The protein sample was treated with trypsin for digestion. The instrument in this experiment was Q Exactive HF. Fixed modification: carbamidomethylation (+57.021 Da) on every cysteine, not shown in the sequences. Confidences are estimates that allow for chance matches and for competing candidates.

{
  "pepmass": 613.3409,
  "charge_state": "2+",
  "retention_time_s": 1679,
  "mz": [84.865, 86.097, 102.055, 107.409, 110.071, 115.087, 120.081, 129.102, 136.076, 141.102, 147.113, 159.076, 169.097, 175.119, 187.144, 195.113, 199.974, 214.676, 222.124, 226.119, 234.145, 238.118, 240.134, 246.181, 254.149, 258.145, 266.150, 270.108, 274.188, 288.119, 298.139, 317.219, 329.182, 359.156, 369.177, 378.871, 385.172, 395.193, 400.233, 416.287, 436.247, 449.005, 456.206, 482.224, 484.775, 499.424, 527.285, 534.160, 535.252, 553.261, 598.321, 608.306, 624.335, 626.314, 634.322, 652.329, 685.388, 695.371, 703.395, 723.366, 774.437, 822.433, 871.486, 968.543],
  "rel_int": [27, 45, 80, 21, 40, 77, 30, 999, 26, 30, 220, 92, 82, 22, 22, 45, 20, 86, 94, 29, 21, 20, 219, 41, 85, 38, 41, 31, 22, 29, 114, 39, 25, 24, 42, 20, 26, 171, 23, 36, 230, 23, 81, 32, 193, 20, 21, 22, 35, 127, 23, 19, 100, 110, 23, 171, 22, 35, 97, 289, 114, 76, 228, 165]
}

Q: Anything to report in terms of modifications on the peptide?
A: No reportable modification.

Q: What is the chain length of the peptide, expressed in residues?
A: 12 residues.

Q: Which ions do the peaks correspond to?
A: {"147.113": "y1", "246.181": "y2", "317.219": "y3", "416.287": "y4", "703.395": "y7", "774.437": "y8", "871.486": "y9", "436.247": "y9^2", "968.543": "y10", "484.775": "y10^2", "258.145": "b2", "652.329": "b6", "129.102": "y1-H2O", "685.388": "y7-H2O", "240.134": "b2-H2O", "634.322": "b6-H2O", "102.055": "a1", "624.335": "a6", "266.150": "int PPA", "270.108": "int AES-H2O", "288.119": "int AES", "298.139": "int PAE", "329.182": "int SAVA", "359.156": "int AESA", "385.172": "int PAES", "395.193": "int PPAE", "456.206": "int PAESA", "482.224": "int PPAES", "553.261": "int PPAESA"}

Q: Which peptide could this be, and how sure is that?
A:
1. EKPPAESAVAVK: 99%

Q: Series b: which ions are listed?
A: b2 and b6.

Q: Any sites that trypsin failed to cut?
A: There are none.

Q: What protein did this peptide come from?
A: Putative proline--tRNA ligase YHR020W (YHR020W, P38708), residues 14 to 25.

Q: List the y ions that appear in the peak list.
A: y1, y2, y3, y4, y7, y8, y9 and y10.